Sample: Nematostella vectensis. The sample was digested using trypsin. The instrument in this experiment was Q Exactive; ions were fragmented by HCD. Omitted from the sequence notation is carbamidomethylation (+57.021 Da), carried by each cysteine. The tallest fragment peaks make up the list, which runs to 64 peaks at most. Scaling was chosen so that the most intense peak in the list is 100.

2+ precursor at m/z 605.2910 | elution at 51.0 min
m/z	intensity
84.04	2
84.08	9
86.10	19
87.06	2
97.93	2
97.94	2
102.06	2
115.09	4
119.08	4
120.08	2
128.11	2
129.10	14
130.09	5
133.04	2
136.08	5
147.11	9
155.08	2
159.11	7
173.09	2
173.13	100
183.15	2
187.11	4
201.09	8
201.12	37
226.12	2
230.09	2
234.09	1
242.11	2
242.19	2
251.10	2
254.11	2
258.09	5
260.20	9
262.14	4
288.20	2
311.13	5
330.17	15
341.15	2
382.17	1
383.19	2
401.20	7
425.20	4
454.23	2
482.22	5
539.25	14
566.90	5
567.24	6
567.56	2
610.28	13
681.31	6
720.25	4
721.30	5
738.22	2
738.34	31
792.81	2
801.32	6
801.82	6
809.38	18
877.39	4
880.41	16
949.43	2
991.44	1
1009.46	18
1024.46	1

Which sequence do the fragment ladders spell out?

From precursor m/z 605.2910 and charge 2+, the neutral mass comes to 1208.567 Da.

Stepping through the y ions from the C-terminus, beginning from water plus a proton (19.018):
y1 147.11: +128.09 = K
y2 262.14: +115.03 = D
y3 425.20: +163.06 = Y
y4 482.22: +57.02 = G
y5 539.25: +57.03 = G
y6 610.28: +71.03 = A
y7 681.31: +71.03 = A
y8 738.34: +57.03 = G
y9 809.38: +71.04 = A
y10 880.41: +71.03 = A
y11 1009.46: +129.05 = E
Interval from the last y ion to the full peptide (MH+): 200.11 = a gap, perhaps L/I + S, or T + V

b ladder from the N-terminus, baseline proton = 1.007:
b2 201.12: +200.11 = a gap, perhaps L/I + S, or T + V
b3 330.17: +129.05 = E
b4 401.20: +71.03 = A

Putting the steps together: {200.11}EAAGAAGGYDK. This is not a full sequence.

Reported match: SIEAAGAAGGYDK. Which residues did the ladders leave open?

The gap of 200.11 is SI, calculated 200.116.
Peptide mass: 1208.567 Da (calculated).

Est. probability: 99%
Marked peaks: {"Imm-E-H2O": 84.04, "Imm-K-NH3": 84.08, "Imm-L/I": 86.10, "Imm-E": 102.06, "y1-H2O": 129.10, "y1-NH3": 130.09, "Imm-Y": 136.08, "y1": 147.11, "int(EA-CO)": 173.09, "a2": 173.13, "int(EA)": 201.09, "b2": 201.12, "y2": 262.14, "b3": 330.17, "b4-H2O": 383.19, "b4": 401.20, "y3": 425.20, "b5-H2O": 454.23, "y4": 482.22, "y5": 539.25, "y6": 610.28, "y7": 681.31, "y8": 738.34, "y9": 809.38, "y10": 880.41, "y11-H2O": 991.44, "y11": 1009.46}